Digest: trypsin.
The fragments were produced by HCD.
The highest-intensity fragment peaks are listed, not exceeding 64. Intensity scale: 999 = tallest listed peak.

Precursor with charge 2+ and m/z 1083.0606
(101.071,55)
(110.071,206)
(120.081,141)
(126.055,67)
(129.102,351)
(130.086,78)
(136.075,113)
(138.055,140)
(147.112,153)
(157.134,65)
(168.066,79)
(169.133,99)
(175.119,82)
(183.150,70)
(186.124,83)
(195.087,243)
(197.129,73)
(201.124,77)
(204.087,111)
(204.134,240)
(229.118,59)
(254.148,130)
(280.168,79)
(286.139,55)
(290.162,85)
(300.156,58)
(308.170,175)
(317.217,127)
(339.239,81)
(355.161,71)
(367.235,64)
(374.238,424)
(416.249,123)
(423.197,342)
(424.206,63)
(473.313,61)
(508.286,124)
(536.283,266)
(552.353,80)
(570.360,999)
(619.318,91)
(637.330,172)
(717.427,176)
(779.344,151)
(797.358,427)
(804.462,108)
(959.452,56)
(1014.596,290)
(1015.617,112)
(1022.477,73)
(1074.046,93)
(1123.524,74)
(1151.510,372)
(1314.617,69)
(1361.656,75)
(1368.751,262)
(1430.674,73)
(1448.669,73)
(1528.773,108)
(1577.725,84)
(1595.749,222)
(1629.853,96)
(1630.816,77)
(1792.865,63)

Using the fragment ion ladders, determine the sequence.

At charge 2+, a precursor m/z of 1083.0606 gives a neutral mass of 2164.107 Da.

Beginning at water plus a proton (19.018), read the y ions from the C-terminus:
y1 147.112: +128.094 = K
y2 204.134: +57.022 = G
y3 317.217: +113.083 = L/I
y4 374.238: +57.021 = G
y5 473.313: +99.075 = V
y6 570.360: +97.047 = P
y7 717.427: +147.067 = F
y8 804.462: +87.035 = S
y10 1014.596: +210.134 = a mass that would fit L/I + P
y? 1368.751: +354.155 = a gap of unknown composition
y? 1528.773: +160.022 = C(+57.02)
From the last y ion to the intact peptide (MH+): 636.34 = a gap of unknown composition

b ladder from the N-terminus, baseline proton = 1.007:
b2 195.087: +194.080 = a mass that would fit G + H
b3 308.170: +113.083 = L/I
b4 423.197: +115.027 = D
b5 536.283: +113.086 = L/I
b6 637.330: +101.047 = T
b7 797.358: +160.028 = C(+57.02)
b9 1022.477: +225.119 = a mass that would fit P + Q
b10 1151.510: +129.033 = E
b12 1361.656: +210.146 = a mass that would fit L/I + P
b13 1448.669: +87.013 = S
b14 1595.749: +147.080 = F

Together the steps give <194.080>LDLTC(+57.02)<225.119>E<210.146>SFPVGLGK, with each open stretch written as its mass. Read L as L or I.

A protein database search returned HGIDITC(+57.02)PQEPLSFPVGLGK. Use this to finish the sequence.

- HG: calculated 194.080, observed 194.080
- PQ: calculated 225.111, observed 225.119
- PL: calculated 210.137, observed 210.146
Whole peptide: calculated 2164.099 Da, measured 2164.107.

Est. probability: 0.99
What each peak is: immonium Q = 101.071, immonium H = 110.071, immonium F = 120.081, y1-H2O = 129.102, y1-NH3 = 130.086, y1 = 147.112, int. PV-CO = 169.133, y2-H2O = 186.124, b2 = 195.087, int. PV = 197.129, int. LS = 201.124, y2 = 204.134, int. ID = 229.118, int. PVG = 254.148, int. GID = 286.139, b3-H2O = 290.162, b3 = 308.170, y3 = 317.217, int. PQE = 355.161, int. PVGL = 367.235, y4 = 374.238, b4 = 423.197, y5 = 473.313, a5 = 508.286, b5 = 536.283, y6 = 570.360, b6-H2O = 619.318, b6 = 637.330, y7 = 717.427, b7-H2O = 779.344, b7 = 797.358, y8 = 804.462, y10 = 1014.596, b9 = 1022.477, precursor-H2O++ = 1074.046, a10 = 1123.524, b10 = 1151.510, b12 = 1361.656, y13 = 1368.751, b13-H2O = 1430.674, b13 = 1448.669, y14 = 1528.773, b14-H2O = 1577.725, b14 = 1595.749